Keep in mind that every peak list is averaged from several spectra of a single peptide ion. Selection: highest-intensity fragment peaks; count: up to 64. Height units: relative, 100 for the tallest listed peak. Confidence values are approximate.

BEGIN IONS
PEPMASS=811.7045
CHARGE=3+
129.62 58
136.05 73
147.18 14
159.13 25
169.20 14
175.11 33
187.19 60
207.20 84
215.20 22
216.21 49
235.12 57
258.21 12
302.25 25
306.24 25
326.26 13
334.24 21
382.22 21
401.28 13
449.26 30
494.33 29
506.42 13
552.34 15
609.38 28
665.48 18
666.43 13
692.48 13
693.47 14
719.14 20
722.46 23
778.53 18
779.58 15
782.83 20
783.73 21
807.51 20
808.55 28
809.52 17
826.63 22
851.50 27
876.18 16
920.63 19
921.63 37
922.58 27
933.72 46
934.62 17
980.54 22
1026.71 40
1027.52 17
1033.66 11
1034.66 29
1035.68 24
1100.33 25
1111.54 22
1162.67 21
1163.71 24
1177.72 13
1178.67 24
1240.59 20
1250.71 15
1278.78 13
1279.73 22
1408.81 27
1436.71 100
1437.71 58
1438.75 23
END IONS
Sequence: AYFWDVSKPVEMEEIDSMEK
Confidence: 0.99
PTMs: none; Chemical formula: C109H161N23O36S2; Theoretical neutral mass: 2432.0916 Da; Explained intensity: 45%
Fragment annotation: y1+ +K 147.18, y4+ +SME 494.33, y5+ +D 609.38, y6+ +I 722.46, y7+ +E 851.50, y8+ +E 980.54, y9+ +M 1111.54, y10+ +E 1240.59, y12+ +PV 1436.71, y12++ 719.14, y14++ +SK 826.63, y15++ +V 876.18, y16++ +D 933.72, y17++ +W 1026.71, y18++ +F 1100.33, b2+ +AY 235.12, b3+ +F 382.22, y2-H2O+ 258.21, a2+ 207.20, imm(Y) 136.05, imm(W) 159.13, y12+ 13C 1437.71

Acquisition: Material from Zea mays was analysed. The fragments were produced by HCD. MS2 resolution: low (0.5 m/z tolerance).